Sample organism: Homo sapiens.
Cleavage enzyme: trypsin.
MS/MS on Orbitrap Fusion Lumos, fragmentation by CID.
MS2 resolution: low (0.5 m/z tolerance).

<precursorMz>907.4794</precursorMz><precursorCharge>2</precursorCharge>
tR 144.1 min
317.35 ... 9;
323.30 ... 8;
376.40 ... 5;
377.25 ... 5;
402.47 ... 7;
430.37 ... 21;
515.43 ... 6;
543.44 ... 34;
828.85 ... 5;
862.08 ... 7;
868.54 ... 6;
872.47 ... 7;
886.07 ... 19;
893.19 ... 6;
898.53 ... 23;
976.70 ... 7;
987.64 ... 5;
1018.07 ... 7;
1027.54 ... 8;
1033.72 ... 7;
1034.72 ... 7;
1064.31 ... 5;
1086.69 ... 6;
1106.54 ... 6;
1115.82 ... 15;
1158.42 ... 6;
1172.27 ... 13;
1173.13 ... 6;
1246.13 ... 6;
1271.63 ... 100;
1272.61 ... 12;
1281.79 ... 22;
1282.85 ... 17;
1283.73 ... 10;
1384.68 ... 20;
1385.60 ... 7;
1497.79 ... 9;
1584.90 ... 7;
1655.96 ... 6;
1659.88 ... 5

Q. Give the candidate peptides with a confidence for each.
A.
1. [+229.1629]-SILPFEAVVC[+57.0215]MYR | confident, 99%

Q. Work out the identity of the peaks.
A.
y(8): 1027.54
y(10): 1271.63
y(11): 1384.68
y(12): 1497.79
b(1): 317.35
b(2): 430.37
b(3): 543.44
b(7): 987.64
b(8): 1086.69
a(2): 402.47
a(3): 515.43
y(10) M+1: 1272.61
y(11) M+1: 1385.60

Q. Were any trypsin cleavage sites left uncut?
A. There are none.

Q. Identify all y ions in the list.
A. y8, y10, y11 and y12.

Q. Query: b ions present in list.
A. b1, b2, b3, b7 and b8.